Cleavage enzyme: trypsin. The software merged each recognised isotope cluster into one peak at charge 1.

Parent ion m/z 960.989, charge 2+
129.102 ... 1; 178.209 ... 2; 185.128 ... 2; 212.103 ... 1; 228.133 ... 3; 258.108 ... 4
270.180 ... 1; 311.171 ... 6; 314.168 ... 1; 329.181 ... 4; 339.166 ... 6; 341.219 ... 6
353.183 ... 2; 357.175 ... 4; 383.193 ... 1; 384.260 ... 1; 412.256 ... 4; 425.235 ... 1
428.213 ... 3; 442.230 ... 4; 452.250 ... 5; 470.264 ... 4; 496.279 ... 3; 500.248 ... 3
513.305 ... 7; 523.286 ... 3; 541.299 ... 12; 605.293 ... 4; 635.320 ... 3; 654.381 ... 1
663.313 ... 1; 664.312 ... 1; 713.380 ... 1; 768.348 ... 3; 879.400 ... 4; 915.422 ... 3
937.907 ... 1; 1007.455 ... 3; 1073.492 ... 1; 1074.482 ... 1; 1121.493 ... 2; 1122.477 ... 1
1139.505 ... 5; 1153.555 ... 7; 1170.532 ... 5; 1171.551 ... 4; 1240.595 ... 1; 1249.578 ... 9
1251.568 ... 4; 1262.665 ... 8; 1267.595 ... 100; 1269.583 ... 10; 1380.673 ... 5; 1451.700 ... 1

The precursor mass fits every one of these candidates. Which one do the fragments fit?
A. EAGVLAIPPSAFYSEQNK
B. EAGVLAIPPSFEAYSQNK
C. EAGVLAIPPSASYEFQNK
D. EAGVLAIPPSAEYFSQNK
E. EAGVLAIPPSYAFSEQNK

(A)

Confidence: near certain, 99%
Identified fragments:
605.293,y5
768.348,y6 +Y
915.422,y7 +F
1073.492,y9 +SA
1170.532,y10 +P
1267.595,y11 +P
1380.673,y12 +I
1451.700,y13 +A
258.108,b3 +EAG
357.175,b4 +V
470.264,b5 +L
541.299,b6 +A
654.381,b7 +I
129.102,y1-H2O
500.248,y4-H2O
1249.578,y11-H2O
339.166,b4-H2O
452.250,b5-H2O
523.286,b6-H2O
329.181,a4
513.305,a6
185.128,internal-LA
228.133,internal-AGV
270.180,internal-GVL
341.219,internal-AGVL
353.183,internal-PPSA
663.313,internal-PPSAFY